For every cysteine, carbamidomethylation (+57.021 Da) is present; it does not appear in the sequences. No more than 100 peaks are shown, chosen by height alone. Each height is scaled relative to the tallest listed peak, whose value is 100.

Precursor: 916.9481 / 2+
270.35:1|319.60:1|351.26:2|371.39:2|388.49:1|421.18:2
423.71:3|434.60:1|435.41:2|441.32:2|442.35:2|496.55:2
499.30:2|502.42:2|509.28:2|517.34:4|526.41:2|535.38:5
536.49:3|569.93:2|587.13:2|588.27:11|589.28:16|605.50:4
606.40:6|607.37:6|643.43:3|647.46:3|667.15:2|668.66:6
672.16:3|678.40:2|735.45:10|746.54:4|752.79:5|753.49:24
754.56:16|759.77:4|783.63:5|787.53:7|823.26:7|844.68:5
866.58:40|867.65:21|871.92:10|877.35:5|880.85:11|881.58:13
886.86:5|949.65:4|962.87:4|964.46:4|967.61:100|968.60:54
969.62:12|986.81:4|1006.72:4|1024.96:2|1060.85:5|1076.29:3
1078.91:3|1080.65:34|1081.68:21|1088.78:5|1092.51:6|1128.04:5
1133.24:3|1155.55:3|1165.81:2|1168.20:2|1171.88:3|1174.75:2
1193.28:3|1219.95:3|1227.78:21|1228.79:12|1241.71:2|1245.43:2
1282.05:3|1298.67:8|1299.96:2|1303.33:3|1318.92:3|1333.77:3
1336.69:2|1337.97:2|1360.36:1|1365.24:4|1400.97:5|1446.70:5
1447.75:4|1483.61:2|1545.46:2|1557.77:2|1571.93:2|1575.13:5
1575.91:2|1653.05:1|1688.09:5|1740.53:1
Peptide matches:
* [Delta:H(2)C(2)]-LM[Oxidation]FTAFLPDSTGSFTR (highly likely)
Theoretical neutral mass: 1831.8815 Da; Explained intensity: 55%; Protein: Nuclear factor NF-kappa-B p105 subunit (NFKB1, P19838); Position in protein: 214-229; Organism: Homo sapiens; Observed mass: 1831.882 Da
Explained peaks: b4-H2O (517.34), b4 (535.38), b5-H2O (588.27), b5 (606.40), b6-H2O (735.45), b6 (753.49), b7 (866.58), b7+i (867.65), y9-H2O (949.65), y9 (967.61), y9+i (968.60), y10 (1080.65), y10+i (1081.68), b10 (1165.81), y11 (1227.78), y11+i (1228.79), y12 (1298.67), b14 (1557.77)

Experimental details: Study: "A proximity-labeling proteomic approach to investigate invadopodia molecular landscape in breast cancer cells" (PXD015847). The material is from Homo sapiens. Experimental condition: strain: MDA-MB-231; material: cells; extract: avidin pulldown of biotinylated proteins. Peptides were produced with trypsin as the protease. Instrument of acquisition: LTQ Orbitrap Velos. Fragment masses are of low resolution, good to about 0.5 m/z.